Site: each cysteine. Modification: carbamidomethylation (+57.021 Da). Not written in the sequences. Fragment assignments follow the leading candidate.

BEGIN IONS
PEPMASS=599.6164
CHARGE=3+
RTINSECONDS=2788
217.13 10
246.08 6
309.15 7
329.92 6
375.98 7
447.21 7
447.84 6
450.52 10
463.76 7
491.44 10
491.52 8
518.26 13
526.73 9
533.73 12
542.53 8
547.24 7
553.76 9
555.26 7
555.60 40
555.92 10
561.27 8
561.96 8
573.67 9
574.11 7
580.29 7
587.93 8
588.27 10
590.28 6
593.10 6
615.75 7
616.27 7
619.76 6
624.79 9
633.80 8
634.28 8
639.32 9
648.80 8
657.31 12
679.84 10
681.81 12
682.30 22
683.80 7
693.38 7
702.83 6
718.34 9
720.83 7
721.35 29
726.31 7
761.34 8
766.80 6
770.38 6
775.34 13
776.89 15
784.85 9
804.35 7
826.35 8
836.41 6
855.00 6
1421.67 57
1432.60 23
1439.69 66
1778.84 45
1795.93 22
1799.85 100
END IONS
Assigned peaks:
y13 1439.69
y14²⁺ +L 776.89
y14³⁺ 518.26
y15³⁺ +E 561.27
b7 770.38
y13-H2O 1421.67
b13-H2O 1432.60
First choice: DELPFPAINVNDSVTK plus a calcium ion in place of two protons (+37.947 Da), site not determined 30%
Measured neutral mass: 1795.827 Da

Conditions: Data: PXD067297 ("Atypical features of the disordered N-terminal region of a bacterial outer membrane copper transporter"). Organism: Caulobacter vibrioides NA1000. Sample details: strain: NA1000; medium: PYE. Proteins were cut into peptides with trypsin. Mass spectrometer: timsTOF Pro.